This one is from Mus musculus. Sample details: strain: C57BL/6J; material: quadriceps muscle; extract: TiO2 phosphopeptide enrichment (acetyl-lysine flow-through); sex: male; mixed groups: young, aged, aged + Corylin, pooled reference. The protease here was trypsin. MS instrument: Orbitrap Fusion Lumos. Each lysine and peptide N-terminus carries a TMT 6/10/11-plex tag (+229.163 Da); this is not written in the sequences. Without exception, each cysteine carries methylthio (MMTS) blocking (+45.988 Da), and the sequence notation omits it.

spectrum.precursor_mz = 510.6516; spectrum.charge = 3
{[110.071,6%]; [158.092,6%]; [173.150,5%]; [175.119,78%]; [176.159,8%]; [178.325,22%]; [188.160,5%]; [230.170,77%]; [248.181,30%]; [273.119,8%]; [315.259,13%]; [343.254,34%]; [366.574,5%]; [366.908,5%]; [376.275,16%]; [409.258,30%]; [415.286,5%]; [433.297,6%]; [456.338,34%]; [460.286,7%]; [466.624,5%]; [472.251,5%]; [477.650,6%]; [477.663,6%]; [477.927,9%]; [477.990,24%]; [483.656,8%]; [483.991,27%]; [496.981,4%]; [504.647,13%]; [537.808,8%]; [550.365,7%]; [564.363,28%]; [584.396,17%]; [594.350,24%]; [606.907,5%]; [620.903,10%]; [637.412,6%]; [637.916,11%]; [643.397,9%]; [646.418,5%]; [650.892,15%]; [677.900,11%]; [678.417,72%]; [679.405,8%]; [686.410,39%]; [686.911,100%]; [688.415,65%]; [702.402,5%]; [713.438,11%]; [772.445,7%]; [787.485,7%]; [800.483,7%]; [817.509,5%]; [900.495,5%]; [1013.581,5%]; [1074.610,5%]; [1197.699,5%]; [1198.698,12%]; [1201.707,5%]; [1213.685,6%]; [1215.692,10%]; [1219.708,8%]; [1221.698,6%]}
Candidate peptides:
1. LIQEGKLDR, very high, 99%
Calculated mass: 1528.9343 Da | Mass error: -0.8 ppm | Backbone bonds with an ion: 7 of 8 | Neutral mass: 1528.933 Da
Peaks accounted for:
{[110.071,6%] [?]; [158.092,6%] [y1-NH3+]; [173.150,5%] [?]; [175.119,78%] [y1+]; [176.159,8%] [?]; [178.325,22%] [?]; [188.160,5%] [?]; [230.170,77%] [cleaved tag]; [248.181,30%] [?]; [273.119,8%] [y2-NH3+]; [315.259,13%] [a1+]; [343.254,34%] [b1+]; [366.574,5%] [?]; [366.908,5%] [?]; [376.275,16%] [?]; [409.258,30%] [y5++]; [415.286,5%] [?]; [433.297,6%] [?]; [456.338,34%] [b2+]; [460.286,7%] [?]; [466.624,5%] [?]; [472.251,5%] [?]; [477.650,6%] [?]; [477.663,6%] [?]; [477.927,9%] [?]; [477.990,24%] [?]; [483.656,8%] [?]; [483.991,27%] [?]; [496.981,4%] [?]; [504.647,13%] [p-H2O+++]; [537.808,8%] [y7++]; [550.365,7%] [?]; [564.363,28%] [b6++]; [584.396,17%] [b3+]; [594.350,24%] [y8++]; [606.907,5%] [?]; [620.903,10%] [b7++]; [637.412,6%] [?]; [637.916,11%] [?]; [643.397,9%] [int(GKLD)]; [646.418,5%] [?]; [650.892,15%] [?]; [677.900,11%] [?]; [678.417,72%] [b8++]; [679.405,8%] [?]; [686.410,39%] [?]; [686.911,100%] [?]; [688.415,65%] [?]; [702.402,5%] [?]; [713.438,11%] [b4+]; [772.445,7%] [?]; [787.485,7%] [?]; [800.483,7%] [y5-NH3+]; [817.509,5%] [y5+]; [900.495,5%] [?]; [1013.581,5%] [?]; [1074.610,5%] [y7+]; [1197.699,5%] [?]; [1198.698,12%] [?]; [1201.707,5%] [?]; [1213.685,6%] [?]; [1215.692,10%] [?]; [1219.708,8%] [?]; [1221.698,6%] [?]}